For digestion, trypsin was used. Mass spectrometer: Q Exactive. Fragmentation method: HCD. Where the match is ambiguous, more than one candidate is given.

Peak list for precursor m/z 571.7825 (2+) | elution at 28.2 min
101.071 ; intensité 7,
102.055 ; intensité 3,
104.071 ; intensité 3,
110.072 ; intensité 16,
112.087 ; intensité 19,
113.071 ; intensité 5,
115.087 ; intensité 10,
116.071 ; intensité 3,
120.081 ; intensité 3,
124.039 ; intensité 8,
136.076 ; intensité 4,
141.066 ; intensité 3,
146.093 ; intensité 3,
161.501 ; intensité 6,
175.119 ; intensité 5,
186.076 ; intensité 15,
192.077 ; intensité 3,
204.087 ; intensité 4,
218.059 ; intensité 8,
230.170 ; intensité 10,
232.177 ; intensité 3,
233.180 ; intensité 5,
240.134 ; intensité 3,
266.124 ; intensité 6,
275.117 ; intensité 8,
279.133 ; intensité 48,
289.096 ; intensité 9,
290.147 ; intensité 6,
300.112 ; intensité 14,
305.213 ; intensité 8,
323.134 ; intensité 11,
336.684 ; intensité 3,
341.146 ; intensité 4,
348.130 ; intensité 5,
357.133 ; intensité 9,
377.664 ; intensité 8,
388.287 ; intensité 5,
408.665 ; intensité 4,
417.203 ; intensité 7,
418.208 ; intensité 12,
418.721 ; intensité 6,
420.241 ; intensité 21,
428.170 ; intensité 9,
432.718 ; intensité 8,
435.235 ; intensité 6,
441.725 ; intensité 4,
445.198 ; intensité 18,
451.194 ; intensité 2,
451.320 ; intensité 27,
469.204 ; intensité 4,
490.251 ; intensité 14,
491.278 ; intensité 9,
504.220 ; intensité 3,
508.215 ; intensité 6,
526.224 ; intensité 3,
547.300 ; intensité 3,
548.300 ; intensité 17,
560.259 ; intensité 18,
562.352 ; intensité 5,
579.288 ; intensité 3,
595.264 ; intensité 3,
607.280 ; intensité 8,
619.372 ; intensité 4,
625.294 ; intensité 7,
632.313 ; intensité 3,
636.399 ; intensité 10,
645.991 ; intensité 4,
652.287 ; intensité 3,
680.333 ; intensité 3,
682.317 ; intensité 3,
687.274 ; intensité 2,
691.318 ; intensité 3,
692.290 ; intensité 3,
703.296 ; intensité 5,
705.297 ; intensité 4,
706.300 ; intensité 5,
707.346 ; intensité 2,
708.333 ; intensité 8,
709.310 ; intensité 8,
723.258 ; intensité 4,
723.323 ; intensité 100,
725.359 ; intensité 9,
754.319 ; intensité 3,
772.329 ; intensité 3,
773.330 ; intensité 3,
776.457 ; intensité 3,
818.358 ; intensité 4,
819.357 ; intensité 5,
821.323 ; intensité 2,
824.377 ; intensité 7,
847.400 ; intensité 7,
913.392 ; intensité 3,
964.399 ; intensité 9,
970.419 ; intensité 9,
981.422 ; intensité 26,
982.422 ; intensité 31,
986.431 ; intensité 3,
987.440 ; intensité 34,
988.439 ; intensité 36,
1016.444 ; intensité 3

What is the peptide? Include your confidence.
[TMTpro]-DAGC[Carbamidomethyl]RPY
Certainty: 90%

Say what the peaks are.
112.087 = immonium R-NH3; 136.076 = immonium Y; 279.133 = y2; 289.096 = int AGC[Carbamidomethyl]; 305.213 = whole tag; 418.208 = y3-NH3; 420.241 = b1; 432.718 = b5++; 435.235 = y3; 445.198 = int AGC[Carbamidomethyl]R; 491.278 = b2; 548.300 = b3; 595.264 = y4; 652.287 = y5; 680.333 = a4; 706.300 = y6-NH3; 708.333 = b4; 723.323 = y6; 847.400 = b5-NH3

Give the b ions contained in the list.
b1, b2, b3, b4 and b5.